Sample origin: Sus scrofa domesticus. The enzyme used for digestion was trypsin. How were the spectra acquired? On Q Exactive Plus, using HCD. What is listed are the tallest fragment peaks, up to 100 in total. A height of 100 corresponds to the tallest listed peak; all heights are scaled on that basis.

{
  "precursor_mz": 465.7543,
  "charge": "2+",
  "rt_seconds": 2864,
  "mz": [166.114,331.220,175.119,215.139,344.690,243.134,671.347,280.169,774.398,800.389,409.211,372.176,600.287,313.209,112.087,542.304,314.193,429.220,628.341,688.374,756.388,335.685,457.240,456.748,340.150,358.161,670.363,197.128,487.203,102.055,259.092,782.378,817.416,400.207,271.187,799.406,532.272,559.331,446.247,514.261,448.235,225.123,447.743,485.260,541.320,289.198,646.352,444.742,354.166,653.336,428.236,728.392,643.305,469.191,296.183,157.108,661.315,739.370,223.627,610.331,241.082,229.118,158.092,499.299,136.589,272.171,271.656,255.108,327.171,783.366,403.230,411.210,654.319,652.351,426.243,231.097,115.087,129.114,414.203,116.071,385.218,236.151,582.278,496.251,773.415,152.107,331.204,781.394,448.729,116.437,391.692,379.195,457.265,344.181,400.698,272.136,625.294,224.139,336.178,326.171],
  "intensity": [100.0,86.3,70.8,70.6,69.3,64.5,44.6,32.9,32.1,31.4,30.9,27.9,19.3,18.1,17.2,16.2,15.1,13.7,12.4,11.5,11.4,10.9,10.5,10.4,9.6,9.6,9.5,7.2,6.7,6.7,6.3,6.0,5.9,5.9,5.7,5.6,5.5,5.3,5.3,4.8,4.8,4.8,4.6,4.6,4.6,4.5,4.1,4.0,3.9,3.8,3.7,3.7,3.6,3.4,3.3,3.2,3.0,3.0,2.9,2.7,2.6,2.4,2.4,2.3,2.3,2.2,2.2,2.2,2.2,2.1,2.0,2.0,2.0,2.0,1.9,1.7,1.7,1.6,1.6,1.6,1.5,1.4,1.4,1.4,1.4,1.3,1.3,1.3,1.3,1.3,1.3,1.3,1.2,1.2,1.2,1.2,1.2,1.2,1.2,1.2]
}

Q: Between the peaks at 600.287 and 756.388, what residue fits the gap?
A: Delta = 156.101; match: arginine (R) (residue mass 156.101).

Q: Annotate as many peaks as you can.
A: y1 at 175.119, y2 at 331.220, y3 at 446.247, y4 at 559.331, y4^2 at 280.169, y5 at 688.374, y5^2 at 344.690, y6 at 817.416, y6^2 at 409.211, b2 at 243.134, b3 at 372.176, b4 at 485.260, b5 at 600.287, b6 at 756.388, y1-18 at 157.108, y1-17 at 158.092, y2-18 at 313.209, y2-17 at 314.193, y3-18 at 428.236, y3-17 at 429.220, y4-18 at 541.320, y4-17 at 542.304, y4-17^2 at 271.656, y5-18 at 670.363, y5-17 at 671.347, y5-18^2 at 335.685, y5-17^2 at 336.178, y6-18 at 799.406, y6-17 at 800.389, y6-18^2 at 400.207, y6-17^2 at 400.698, b2-18 at 225.123, b3-18 at 354.166, b5-18 at 582.278, a2 at 215.139, a3 at 344.181, a4 at 457.265, a6 at 728.392, prec-18^2 at 456.748, prec-17^2 at 457.240, LD internal at 229.118, EE-28 internal at 231.097, EE-18 internal at 241.082, EE internal at 259.092, DR internal at 272.136, ELD-18 internal at 340.150, ELD internal at 358.161, LDR internal at 385.218, EELD internal at 487.203, ELDR internal at 514.261, immonium E at 102.055, immonium R-17 at 112.087, immonium R at 129.114

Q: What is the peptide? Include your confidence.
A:
  LEELDRR	very high

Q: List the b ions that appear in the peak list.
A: b2, b3, b4, b5 and b6.

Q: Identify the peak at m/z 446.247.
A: That peak, m/z 446.247, is y3: the last 3 residues (DRR), charge 1+.